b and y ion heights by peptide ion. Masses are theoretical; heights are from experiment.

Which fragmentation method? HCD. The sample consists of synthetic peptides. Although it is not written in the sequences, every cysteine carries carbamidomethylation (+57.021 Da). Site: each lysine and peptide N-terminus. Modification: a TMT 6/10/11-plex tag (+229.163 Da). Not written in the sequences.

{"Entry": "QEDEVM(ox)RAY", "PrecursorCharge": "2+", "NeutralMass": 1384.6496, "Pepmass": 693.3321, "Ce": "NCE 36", "msms": {"182.081": [140, "y1"], "253.118": [120, "y2"], "358.229": [290, "b1"], "409.219": [120, "y3"], "487.271": [230, "b2"], "567.277": [100, "b7++"], "602.298": [970, "b3"], "602.795": [60, "b8++"], "655.323": [50, "y5"], "731.341": [1000, "b4"], "784.366": [110, "y6"], "830.409": [730, "b5"], "899.393": [30, "y7"], "977.445": [50, "b6"], "1028.435": [30, "y8"]}}

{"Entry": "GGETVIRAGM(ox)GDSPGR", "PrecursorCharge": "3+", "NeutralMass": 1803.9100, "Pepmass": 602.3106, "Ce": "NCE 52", "msms": {"175.119": [520, "y1"], "232.140": [60, "y2"], "287.192": [70, "b1"], "329.193": [330, "y3"], "344.213": [130, "b2"], "416.225": [1000, "y4"], "471.782": [90, "b7++"], "473.256": [560, "b3"], "531.252": [50, "y5"], "535.811": [30, "b9++"], "574.303": [830, "b4"], "588.274": [160, "y6"], "673.372": [510, "b5"], "786.456": [190, "b6"]}}

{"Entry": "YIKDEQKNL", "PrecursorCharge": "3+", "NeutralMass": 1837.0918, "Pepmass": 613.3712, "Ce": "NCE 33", "msms": {"393.234": [117, "b1"], "432.291": [65, "b3++"], "489.805": [1000, "b4++"], "506.318": [52, "b2"], "554.326": [286, "b5++"], "603.403": [78, "y3"], "618.355": [78, "b6++"], "666.898": [78, "y7++"], "723.440": [208, "y8++"], "731.461": [117, "y4"], "860.504": [416, "y5"], "975.531": [52, "y6"]}}

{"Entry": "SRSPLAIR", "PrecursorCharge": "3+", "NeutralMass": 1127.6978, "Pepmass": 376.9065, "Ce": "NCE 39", "msms": {"175.119": [1000, "y1"], "237.155": [740, "b2++"], "280.671": [140, "b3++"], "285.192": [100, "y5++"], "288.203": [200, "y2"], "317.202": [140, "b1"], "328.708": [30, "y6++"], "329.198": [50, "b4++"], "359.240": [860, "y3"], "385.740": [330, "b5++"], "406.759": [60, "y7++"], "421.258": [440, "b6++"], "472.324": [540, "y4"], "477.800": [90, "b7++"], "569.377": [510, "y5"], "656.409": [190, "y6"], "770.472": [50, "b5"], "841.509": [50, "b6"]}}

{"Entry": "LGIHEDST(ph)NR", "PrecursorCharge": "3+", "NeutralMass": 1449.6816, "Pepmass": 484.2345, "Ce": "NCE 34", "msms": {"175.119": [310, "y1"], "289.162": [160, "y2"], "325.713": [460, "b4++"], "343.254": [30, "b1"], "390.234": [210, "b5++"], "400.276": [370, "b2"], "447.748": [430, "b6++"], "469.672": [40, "y7++"], "491.264": [50, "b7++"], "513.360": [1000, "b3"], "650.419": [80, "b4"], "672.235": [30, "y5"]}}

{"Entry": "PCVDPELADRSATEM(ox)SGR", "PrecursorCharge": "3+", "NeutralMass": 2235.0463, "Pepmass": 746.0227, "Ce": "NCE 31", "msms": {"175.119": [53, "y1"], "505.738": [158, "y9++"], "655.312": [158, "y12++"], "691.850": [53, "b10++"], "701.349": [947, "b4"], "768.360": [1000, "y14++"], "885.930": [105, "b14++"], "927.444": [158, "b6"], "1226.592": [105, "b9"]}}

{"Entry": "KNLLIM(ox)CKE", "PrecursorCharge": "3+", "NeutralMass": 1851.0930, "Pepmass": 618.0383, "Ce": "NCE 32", "msms": {"294.218": [60, "b1++"], "333.178": [10, "y3++"], "351.239": [180, "b2++"], "406.696": [30, "y4++"], "407.781": [590, "b3++"], "463.238": [20, "y5++"], "464.323": [1000, "b4++"], "505.318": [110, "y2"], "520.865": [560, "b5++"], "587.428": [40, "b1"], "594.383": [90, "b6++"], "665.349": [240, "y3"], "674.398": [20, "b7++"], "701.471": [30, "b2"], "812.384": [100, "y4"], "814.555": [50, "b3"], "925.468": [70, "y5"], "927.639": [70, "b4"], "1038.552": [20, "y6"], "1040.723": [60, "b5"]}}

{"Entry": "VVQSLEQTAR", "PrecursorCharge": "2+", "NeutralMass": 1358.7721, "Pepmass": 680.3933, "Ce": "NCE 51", "msms": {"175.119": [800, "y1"], "246.156": [160, "y2"], "329.239": [1000, "b1"], "347.204": [80, "y3"], "428.307": [610, "b2"], "475.262": [120, "y4"], "556.366": [560, "b3"], "604.305": [30, "y5"], "643.398": [390, "b4"], "717.389": [20, "y6"], "756.482": [50, "b5"], "804.421": [20, "y7"], "885.524": [30, "b6"], "1031.548": [10, "y9"]}}

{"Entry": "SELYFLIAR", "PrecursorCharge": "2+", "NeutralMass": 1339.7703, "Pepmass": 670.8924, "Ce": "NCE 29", "msms": {"175.119": [730, "y1"], "246.156": [80, "y2"], "317.202": [90, "b1"], "446.245": [390, "b2"], "472.324": [60, "y4"], "559.329": [200, "b3"], "619.393": [80, "y5"], "722.392": [490, "b4"], "782.456": [100, "y6"], "869.461": [640, "b5"], "895.540": [350, "y7"], "982.545": [1000, "b6"], "1024.583": [250, "y8"], "1095.629": [510, "b7"], "1166.666": [580, "b8"]}}

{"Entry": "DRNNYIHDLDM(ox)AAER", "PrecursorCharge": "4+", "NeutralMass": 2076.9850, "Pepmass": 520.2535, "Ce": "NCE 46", "msms": {"175.119": [590, "y1"], "251.153": [80, "b2++"], "304.162": [120, "y2"], "308.174": [80, "b3++"], "345.197": [100, "b1"], "365.196": [670, "b4++"], "375.199": [270, "y3"], "381.535": [100, "b7+++"], "419.877": [170, "b8+++"], "446.236": [450, "y4"], "446.727": [1000, "b5++"], "495.914": [30, "b10+++"], "501.298": [20, "b2"], "503.269": [670, "b6++"], "571.799": [80, "b7++"], "593.271": [30, "y5"], "615.341": [20, "b3"], "629.312": [150, "b8++"], "729.384": [70, "b4"], "892.447": [120, "b5"], "1005.531": [50, "b6"]}}

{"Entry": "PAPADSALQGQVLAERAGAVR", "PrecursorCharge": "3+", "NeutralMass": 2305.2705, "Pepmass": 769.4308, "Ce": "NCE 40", "msms": {"175.119": [1000, "y1"], "274.187": [50, "y2"], "315.196": [150, "y6++"], "327.223": [60, "b1"], "345.224": [30, "y3"], "398.260": [820, "b2"], "402.246": [120, "y4"], "415.236": [20, "y8++"], "471.778": [30, "y9++"], "473.283": [250, "y5"], "521.312": [20, "y10++"], "566.350": [130, "b4"], "585.341": [20, "y11++"], "613.852": [60, "y12++"], "629.384": [100, "y6"], "677.881": [50, "y13++"], "681.377": [650, "b5"], "734.423": [60, "y14++"], "758.427": [40, "y7"], "768.409": [380, "b6"], "769.942": [150, "y15++"], "813.458": [950, "y16++"], "829.464": [50, "y8"], "839.446": [840, "b7"], "870.971": [50, "y17++"], "906.490": [50, "y18++"], "917.505": [30, "b16++"], "942.548": [70, "y9"], "952.530": [350, "b8"], "955.016": [450, "y19++"], "990.535": [100, "y20++"], "1017.052": [60, "b19++"], "1041.616": [50, "y10"], "1066.587": [240, "b20++"], "1080.589": [90, "b9"], "1137.610": [90, "b10"], "1169.675": [30, "y11"], "1226.696": [90, "y12"], "1265.669": [60, "b11"], "1354.755": [50, "y13"], "1364.737": [20, "b12"], "1467.839": [30, "y14"]}}

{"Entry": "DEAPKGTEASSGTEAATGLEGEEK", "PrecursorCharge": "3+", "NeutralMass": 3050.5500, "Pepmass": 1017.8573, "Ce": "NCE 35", "msms": {"345.197": [597, "b1"], "376.276": [806, "y1"], "474.240": [478, "b2"], "500.297": [164, "b5++"], "505.318": [373, "y2"], "545.277": [388, "b3"], "579.332": [119, "b7++"], "643.853": [403, "b8++"], "679.372": [313, "b9++"], "691.382": [657, "y4"], "722.888": [299, "b10++"], "794.915": [194, "b12++"], "820.425": [433, "y5"], "845.438": [269, "b13++"], "909.960": [1000, "b14++"], "933.509": [209, "y6"], "945.478": [492, "b15++"], "980.997": [328, "b16++"], "990.531": [552, "y7"], "1031.521": [134, "b17++"], "1060.031": [134, "b18++"], "1091.578": [418, "y8"], "1162.615": [269, "y9"], "1233.652": [119, "y10"], "1254.147": [149, "y21++"]}}

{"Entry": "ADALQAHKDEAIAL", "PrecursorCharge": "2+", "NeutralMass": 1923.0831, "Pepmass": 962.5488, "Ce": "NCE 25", "msms": {"301.207": [40, "b1"], "416.234": [210, "b2"], "487.271": [50, "b3"], "600.355": [70, "b4"], "647.388": [120, "b8++"], "704.901": [400, "b9++"], "728.414": [90, "b5"], "754.935": [30, "y12++"], "769.422": [240, "b10++"], "799.451": [80, "b6"], "804.941": [400, "b11++"], "812.449": [10, "y13++"], "861.483": [1000, "b12++"], "897.002": [730, "b13++"], "936.510": [50, "b7"], "988.588": [60, "y7"], "1125.646": [60, "y8"], "1196.684": [50, "y9"], "1324.742": [30, "y10"], "1508.863": [70, "y12"], "1623.890": [10, "y13"]}}

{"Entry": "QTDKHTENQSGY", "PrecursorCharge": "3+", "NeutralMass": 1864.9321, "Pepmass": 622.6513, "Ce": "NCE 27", "msms": {"182.081": [240, "y1"], "239.103": [187, "y2"], "534.814": [653, "b5++"], "585.338": [387, "b6++"], "646.825": [213, "y9++"], "649.859": [733, "b7++"], "706.880": [693, "b8++"], "770.910": [1000, "b9++"], "814.426": [173, "b10++"], "842.936": [280, "b11++"]}}